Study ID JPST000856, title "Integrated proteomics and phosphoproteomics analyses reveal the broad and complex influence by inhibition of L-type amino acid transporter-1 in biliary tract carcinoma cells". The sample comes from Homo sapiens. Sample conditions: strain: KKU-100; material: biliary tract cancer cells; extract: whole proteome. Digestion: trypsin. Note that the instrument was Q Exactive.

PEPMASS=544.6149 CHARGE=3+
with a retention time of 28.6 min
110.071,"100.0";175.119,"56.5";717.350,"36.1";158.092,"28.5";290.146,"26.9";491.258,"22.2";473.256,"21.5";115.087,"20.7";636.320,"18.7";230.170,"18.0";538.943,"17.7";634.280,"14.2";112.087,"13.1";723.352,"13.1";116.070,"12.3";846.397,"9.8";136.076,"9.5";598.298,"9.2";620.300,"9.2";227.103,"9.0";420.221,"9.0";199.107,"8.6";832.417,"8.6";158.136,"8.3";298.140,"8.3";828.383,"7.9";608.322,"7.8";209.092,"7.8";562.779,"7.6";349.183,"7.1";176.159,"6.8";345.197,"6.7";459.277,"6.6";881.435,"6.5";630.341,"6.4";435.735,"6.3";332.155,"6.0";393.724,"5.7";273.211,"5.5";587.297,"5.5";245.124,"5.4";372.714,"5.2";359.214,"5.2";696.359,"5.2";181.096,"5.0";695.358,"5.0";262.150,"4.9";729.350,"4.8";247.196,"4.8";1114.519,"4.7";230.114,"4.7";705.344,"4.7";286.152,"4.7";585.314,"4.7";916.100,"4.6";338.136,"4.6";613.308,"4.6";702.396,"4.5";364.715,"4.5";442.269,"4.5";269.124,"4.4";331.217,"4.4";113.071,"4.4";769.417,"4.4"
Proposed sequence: (+229.16)-DREREPEAASSR
Match probability: 0.99
Modified residues: a TMT 6/10/11-plex tag on the N-terminus | Monoisotopic mass: 1630.8226 Da | Precursor error: +0.2 ppm | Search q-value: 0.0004 | Organism: Homo sapiens | Measured neutral mass: 1630.823 Da
Assignments: immonium R-NH3 at 112.09 | y1-NH3 at 158.09 | y1 at 175.12 | int EP-CO at 199.11 | int EP-H2O at 209.09 | int EP at 227.10 | int AAS at 230.11 | cleaved tag at 230.17 | y2-NH3 at 245.12 | y2 at 262.15 | int RE at 286.15 | int PEA at 298.14 | y3-NH3 at 332.16 | b1 at 345.20 | y3 at 349.18 | b4++ at 393.72 | y4 at 420.22 | y5 at 491.26 | parent-NH3+++ at 538.94 | b7-NH3++ at 562.78 | b8-NH3++ at 598.30 | b3-NH3 at 613.31 | y6 at 620.30 | b3 at 630.34 | y7 at 717.35 | b4-NH3 at 769.42 | y8-H2O at 828.38 | y8 at 846.40 | y10-NH3 at 1114.52